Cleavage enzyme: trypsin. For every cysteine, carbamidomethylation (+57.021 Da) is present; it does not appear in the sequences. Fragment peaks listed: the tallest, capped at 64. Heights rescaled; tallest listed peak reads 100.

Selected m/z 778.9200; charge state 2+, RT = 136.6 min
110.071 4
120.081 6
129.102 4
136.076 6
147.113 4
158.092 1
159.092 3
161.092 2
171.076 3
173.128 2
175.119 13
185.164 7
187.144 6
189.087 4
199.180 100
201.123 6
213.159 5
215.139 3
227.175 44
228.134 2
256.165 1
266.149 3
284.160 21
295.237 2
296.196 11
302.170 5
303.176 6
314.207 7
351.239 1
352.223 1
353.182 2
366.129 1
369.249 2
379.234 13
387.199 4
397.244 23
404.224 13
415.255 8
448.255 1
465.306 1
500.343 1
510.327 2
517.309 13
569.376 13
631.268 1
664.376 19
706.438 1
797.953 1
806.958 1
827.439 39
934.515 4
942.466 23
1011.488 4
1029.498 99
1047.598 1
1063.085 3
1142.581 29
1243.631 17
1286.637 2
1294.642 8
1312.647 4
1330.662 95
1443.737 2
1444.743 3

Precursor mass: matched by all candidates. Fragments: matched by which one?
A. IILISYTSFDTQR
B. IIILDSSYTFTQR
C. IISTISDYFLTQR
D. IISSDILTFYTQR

The answer is IISTISDYFLTQR, option C. Matches (b and y ions) = 6 for A, 6 for B, 15 for C and 8 for D.

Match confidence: 0.99
Annotated peaks: 199.180 is a2, 1029.498 is y8, 1330.662 is y11, 227.175 is b2, 827.439 is y6, 1142.581 is y9, 397.244 is b4-H2O, 942.466 is y7, 284.160 is internal-IST-H2O, 664.376 is y5, 1243.631 is y10, 404.224 is y3, 517.309 is y4, 175.119 is y1, 296.196 is b3-H2O, 415.255 is b4, 314.207 is b3, 187.144 is internal-TI-CO, 303.176 is y2, 136.076 is imm(Y), 201.123 is internal-IS, 120.081 is imm(F), 302.170 is internal-IST, 387.199 is y3-NH3, 1011.488 is y8-H2O, 1312.647 is y11-H2O, 189.087 is internal-ST, 171.076 is internal-ST-H2O, 215.139 is internal-TI, 1444.743 is y12 13C, 161.092 is internal-ST-CO, 510.327 is b5-H2O, 1443.737 is y12, 173.128 is internal-IS-CO, 158.092 is y1-NH3, 366.129 is internal-SDY